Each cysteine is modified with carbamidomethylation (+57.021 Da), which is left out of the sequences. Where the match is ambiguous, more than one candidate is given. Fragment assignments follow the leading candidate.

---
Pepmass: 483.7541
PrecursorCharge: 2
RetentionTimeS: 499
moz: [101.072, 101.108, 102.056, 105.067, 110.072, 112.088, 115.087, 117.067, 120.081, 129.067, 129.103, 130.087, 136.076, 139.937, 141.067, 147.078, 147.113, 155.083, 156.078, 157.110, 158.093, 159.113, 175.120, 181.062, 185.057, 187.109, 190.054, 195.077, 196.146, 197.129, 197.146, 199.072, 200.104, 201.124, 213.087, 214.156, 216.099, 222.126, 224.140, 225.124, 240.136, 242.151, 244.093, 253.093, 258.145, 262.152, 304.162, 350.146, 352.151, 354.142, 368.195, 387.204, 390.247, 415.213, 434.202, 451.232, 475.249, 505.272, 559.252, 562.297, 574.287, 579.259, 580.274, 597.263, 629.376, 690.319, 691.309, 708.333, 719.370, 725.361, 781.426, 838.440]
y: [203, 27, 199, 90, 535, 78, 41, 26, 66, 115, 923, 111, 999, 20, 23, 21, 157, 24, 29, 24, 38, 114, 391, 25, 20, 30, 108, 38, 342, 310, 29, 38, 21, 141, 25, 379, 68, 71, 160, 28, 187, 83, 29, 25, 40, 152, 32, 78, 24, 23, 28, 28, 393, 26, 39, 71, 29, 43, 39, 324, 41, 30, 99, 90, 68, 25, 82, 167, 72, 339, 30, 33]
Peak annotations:
147.11 → y1
390.25 → y3
505.27 → y4
562.30 → y5
725.36 → y6
838.44 → y7
242.15 → b2
129.10 → y1-H2O
130.09 → y1-NH3
708.33 → y6-NH3
224.14 → b2-H2O
225.12 → b2-NH3
387.20 → b3-H2O
559.25 → b5-H2O
101.07 → a1
214.16 → a2
101.11 → imm. K
112.09 → imm. R-NH3
136.08 → imm. Y
Rank 1: QLYGDSRK
Confidence: 99%
Alternatives: none
Chemical formula: C41H67N13O14
Backbone bonds with an ion: 6 of 7
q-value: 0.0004
From protein: Cerebral cavernous malformations 2 protein (CCM2, Q9BSQ5)
Location: 340-347
Organism: Homo sapiens
Measured neutral mass: 965.494 Da

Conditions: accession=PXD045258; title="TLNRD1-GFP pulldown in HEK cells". This one is from Homo sapiens. Experimental condition: strain: HEK293T; material: cell lysate; genotype: transient expression of GFP-TLNRD1; treatment: GFP-TLNRD1 bait; medium: DMEM with 10% fetal bovine serum; extract: GFP-Trap pulldown. The proteins were cleaved with trypsin. The fragmentation method was HCD, and the measurements were made on Orbitrap Fusion Lumos.